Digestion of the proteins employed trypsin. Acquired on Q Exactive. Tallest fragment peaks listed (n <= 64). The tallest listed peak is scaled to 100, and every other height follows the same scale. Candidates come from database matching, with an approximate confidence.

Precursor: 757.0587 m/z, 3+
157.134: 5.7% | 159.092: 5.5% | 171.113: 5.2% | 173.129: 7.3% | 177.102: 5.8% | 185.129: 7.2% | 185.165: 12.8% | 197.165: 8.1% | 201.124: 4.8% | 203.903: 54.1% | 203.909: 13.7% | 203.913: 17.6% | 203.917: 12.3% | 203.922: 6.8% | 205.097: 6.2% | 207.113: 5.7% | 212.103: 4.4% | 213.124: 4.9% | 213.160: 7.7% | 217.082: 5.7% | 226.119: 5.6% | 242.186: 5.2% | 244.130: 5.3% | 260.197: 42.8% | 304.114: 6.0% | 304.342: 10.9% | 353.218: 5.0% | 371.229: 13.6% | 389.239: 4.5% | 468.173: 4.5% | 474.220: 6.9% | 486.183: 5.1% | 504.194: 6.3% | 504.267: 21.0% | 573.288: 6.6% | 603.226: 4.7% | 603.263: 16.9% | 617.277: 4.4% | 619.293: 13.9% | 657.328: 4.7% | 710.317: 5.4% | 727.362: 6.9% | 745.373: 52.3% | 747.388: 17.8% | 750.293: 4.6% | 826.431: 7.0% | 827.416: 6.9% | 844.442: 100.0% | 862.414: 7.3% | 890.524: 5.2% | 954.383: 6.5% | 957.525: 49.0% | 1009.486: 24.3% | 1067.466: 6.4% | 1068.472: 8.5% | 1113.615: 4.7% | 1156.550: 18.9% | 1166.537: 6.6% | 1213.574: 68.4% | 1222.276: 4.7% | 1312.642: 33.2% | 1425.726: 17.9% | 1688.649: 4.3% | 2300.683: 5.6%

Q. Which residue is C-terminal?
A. K, that is, lysine.

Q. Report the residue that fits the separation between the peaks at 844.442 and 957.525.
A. Subtraction gives 113.083, which matches the residue mass of leucine or isoleucine (L/I) (113.084).

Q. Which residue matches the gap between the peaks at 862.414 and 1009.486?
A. Between the peaks lies a gap of 147.072, matching phenylalanine (F), for which the residue mass is 147.068.

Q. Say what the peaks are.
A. 171.113 internal AV, 177.102 internal GF-CO, 185.165 internal VI-CO, 205.097 internal GF, 213.160 internal VI, 217.082 internal ES, 242.186 b2, 244.130 internal DK, 260.197 y2, 304.114 internal SDT, 353.218 b3-H2O, 371.229 b3, 389.239 y3, 504.267 y4, 573.288 b5, 619.293 y5, 727.362 b7-H2O, 745.373 b7, 747.388 y6, 826.431 b8-H2O, 827.416 b8-NH3, 844.442 b8, 862.414 y7, 957.525 b9, 1009.486 y8, 1113.615 b11, 1156.550 y9, 1213.574 y10, 1312.642 y11, 1425.726 y12

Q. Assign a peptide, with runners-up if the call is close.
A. KLESDTAVIVGFFDKDDEIK (confident)

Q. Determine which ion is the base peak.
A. Ion b8 is the peak at m/z 844.442: the first 8 residues (KLESDTAV), charge 1+.